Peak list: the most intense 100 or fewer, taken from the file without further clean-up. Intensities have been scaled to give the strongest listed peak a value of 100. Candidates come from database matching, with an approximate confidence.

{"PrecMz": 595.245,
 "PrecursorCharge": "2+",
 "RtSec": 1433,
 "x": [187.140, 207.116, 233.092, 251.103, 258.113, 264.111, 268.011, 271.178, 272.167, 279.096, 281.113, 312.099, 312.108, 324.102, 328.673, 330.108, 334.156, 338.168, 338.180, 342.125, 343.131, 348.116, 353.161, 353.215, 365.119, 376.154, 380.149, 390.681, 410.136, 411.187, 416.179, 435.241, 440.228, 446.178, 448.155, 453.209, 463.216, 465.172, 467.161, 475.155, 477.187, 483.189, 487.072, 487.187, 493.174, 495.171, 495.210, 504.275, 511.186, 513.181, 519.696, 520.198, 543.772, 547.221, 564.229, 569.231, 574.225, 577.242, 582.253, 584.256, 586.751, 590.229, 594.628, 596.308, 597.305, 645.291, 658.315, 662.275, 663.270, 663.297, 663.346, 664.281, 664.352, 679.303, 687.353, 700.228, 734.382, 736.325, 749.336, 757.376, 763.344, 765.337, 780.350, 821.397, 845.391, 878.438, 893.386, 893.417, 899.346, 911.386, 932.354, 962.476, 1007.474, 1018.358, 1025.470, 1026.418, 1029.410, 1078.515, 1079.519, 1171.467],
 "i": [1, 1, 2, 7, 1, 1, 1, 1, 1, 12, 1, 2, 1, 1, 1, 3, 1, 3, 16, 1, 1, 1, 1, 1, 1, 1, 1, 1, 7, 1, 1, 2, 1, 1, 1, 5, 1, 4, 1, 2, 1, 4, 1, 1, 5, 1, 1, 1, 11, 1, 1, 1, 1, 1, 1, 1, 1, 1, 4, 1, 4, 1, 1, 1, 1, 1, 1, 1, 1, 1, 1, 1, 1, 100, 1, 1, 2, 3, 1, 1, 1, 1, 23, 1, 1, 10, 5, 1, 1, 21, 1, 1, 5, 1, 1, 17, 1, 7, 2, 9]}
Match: YDMTPEDYR (99%)
PTMs: none | Chemical formula: C51H72N12O19S | From protein: ROS/MUCR transcriptional regulator MucR2 (mucR2, A0A0H3C684) | Protein positions: 90-98 | Species: Caulobacter vibrioides | Measured neutral mass: 1188.475 Da | Order not shown by the fragments: Y8-R9
Peak assignments: 338.180 is y2+ | 453.209 is y3+ | 582.253 is y4+ | 679.303 is y5+ | 780.350 is y6+ | 390.681 is y6++ | 911.386 is y7+ | 1026.418 is y8+ | 279.096 is b2+ | 410.136 is b3+ | 511.186 is b4+ | 662.275 is y5-NH3+ | 893.386 is y7-H2O+ | 493.174 is b4-H2O+ | 590.229 is b5-H2O+ | 251.103 is a2+ | 483.189 is a4+

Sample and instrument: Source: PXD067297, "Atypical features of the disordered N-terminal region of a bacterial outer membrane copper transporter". The sample analysed here came from Caulobacter vibrioides NA1000. Experimental condition: strain: NA1000; medium: PYE. Proteins were proteolysed with trypsin. Data acquired on timsTOF Pro.